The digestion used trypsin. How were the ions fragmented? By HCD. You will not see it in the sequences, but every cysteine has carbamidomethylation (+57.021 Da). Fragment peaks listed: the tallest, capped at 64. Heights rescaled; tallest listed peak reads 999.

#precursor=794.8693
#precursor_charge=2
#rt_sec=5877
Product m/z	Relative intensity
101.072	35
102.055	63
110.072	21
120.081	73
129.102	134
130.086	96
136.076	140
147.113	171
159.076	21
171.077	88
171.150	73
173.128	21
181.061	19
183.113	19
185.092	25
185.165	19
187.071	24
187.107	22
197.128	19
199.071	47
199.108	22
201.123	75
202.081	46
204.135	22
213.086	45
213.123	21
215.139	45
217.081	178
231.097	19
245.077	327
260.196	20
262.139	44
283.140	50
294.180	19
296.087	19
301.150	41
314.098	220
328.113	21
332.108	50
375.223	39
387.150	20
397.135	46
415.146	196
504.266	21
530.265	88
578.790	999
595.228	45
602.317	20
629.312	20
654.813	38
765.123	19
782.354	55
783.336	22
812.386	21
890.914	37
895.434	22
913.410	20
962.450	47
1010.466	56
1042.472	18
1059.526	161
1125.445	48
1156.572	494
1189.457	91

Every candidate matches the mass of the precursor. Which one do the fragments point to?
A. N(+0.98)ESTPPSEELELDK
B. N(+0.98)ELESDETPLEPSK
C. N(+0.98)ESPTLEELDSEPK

Chosen: A (N(+0.98)ESTPPSEELELDK).

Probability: 99%
What each peak is:
- y10²⁺, 578.790
- y10, 1156.572
- b2, 245.077
- b3-H2O, 314.098
- b4-H2O, 415.146
- a2, 217.081
- y1, 147.113
- y9, 1059.526
- y1-H2O, 129.102
- y1-NH3, 130.086
- y9²⁺, 530.265
- Imm-E, 102.055
- b3, 332.108
- y2, 262.139
- y3, 375.223
- int. PS, 185.092
- int. TP, 199.108
- y4, 504.266
- y11²⁺, 629.312